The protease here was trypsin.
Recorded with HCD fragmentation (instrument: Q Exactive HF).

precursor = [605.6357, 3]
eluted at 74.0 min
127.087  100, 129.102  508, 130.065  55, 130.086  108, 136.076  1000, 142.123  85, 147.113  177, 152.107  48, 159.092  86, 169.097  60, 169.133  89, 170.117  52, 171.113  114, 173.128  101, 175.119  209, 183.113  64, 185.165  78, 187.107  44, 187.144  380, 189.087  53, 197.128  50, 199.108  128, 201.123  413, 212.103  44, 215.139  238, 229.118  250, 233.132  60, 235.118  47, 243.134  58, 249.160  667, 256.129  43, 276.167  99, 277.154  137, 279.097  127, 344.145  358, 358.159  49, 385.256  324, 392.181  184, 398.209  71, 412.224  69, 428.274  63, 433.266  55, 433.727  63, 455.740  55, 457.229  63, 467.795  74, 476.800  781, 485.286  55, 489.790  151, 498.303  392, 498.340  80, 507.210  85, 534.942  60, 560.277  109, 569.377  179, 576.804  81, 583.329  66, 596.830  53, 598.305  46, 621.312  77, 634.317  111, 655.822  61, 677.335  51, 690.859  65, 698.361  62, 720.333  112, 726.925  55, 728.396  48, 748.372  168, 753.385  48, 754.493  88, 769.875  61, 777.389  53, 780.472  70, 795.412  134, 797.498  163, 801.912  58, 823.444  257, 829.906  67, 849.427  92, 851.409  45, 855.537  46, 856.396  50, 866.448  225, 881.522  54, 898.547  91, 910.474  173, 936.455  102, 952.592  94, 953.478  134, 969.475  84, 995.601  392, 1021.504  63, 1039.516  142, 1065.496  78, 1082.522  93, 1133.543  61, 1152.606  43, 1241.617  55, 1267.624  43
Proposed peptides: unassigned